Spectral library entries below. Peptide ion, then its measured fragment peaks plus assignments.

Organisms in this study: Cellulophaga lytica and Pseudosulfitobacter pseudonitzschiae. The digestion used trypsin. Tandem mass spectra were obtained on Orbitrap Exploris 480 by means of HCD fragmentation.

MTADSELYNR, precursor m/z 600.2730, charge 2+
101.071  0.02
104.053  0.24 "imm M"
107.498  0.03
110.071  0.03
112.076  0.03
120.080  0.04
129.102  0.24
130.087  0.03
136.076  0.07 "imm Y"
145.097  0.06 "int(TA-CO)"
147.113  0.14
160.079  0.33
173.092  0.06 "int(TA)"
175.119  0.07 "y1"
183.149  0.03
187.072  0.02 "int(AD)"
199.181  0.03
200.139  0.22
205.101  0.30 "a2"
215.085  0.15 "b2-H2O"
227.176  0.02
228.134  0.56
233.096  0.20 "b2"
242.186  0.04
249.160  0.03
260.197  0.33
286.122  0.11 "b3-H2O"
288.120  0.05 "int(TAD)"
289.162  0.06 "y2"
312.168  0.03
313.223  0.08
324.192  0.03
341.218  1.00
373.281  0.41
419.158  0.04 "b4"
426.309  0.03
435.202  0.02 "y3-NH3"
452.225  0.15 "y3"
454.303  0.18
486.367  0.04
556.321  0.03
565.306  0.18 "y4"
583.387  0.17
590.761  0.05
591.253  0.05
594.679  0.03
629.361  0.07
630.367  0.09
694.353  0.14 "y5"
695.368  0.03
743.445  0.03
781.385  0.41 "y6"
842.390  0.03
872.494  0.04
878.405  0.03 "y7-H2O"
896.411  0.45 "y7"
949.452  0.04
950.434  0.03
967.449  0.87 "y8"
971.564  0.11
1050.483  0.04 "y9-H2O"
1068.496  0.32 "y9"
1070.621  0.04
1078.479  0.04
Chance of being right: 99%

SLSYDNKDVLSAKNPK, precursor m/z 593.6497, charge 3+
110.071  0.04
120.081  0.06
129.102  0.20 "y1-H2O"
136.076  0.03 "imm Y"
147.113  0.06 "y1"
173.128  1.00 "a2"
175.119  0.03
186.088  0.03
187.108  0.29
201.123  0.27 "b2"
215.103  0.28
223.108  0.09
226.120  0.04
226.155  0.04 "y2-H2O"
234.145  0.04
244.165  0.19 "y2"
260.196  0.05
288.156  0.05 "b3"
314.172  0.05
322.691  0.06 "y6^2"
333.156  0.07
334.159  0.11
347.228  0.04
358.214  0.08
379.232  0.04 "y7^2"
386.215  0.14
401.215  0.05 "int(SAKN)"
408.268  0.04
429.197  0.07
447.247  0.04
486.301  0.06 "y4"
514.290  0.04
526.942  0.11 "y14^3"
557.341  0.09 "y5"
571.295  0.08
576.322  0.07
584.824  0.06
587.646  0.03 "parent-H2O^3"
607.349  0.11 "y11^2"
628.316  0.36
644.373  0.36 "y6"
664.862  0.18 "y12^2"
723.295  0.09
737.890  0.03
746.395  0.20 "y13^2"
757.459  0.16 "y7"
759.356  0.24
772.391  0.06
780.907  0.07 "y14-H2O^2"
781.399  0.13 "y14-NH3^2"
789.910  0.94 "y14^2"
822.362  0.07
829.449  0.05
843.468  0.05
856.532  0.08 "y8"
874.385  0.45
903.499  0.03
923.411  0.12 "b8"
935.443  0.05
943.497  0.10
971.551  0.13 "y9"
973.453  0.22
1022.479  0.11 "b9"
1335.660  0.04
Chance of being right: 99%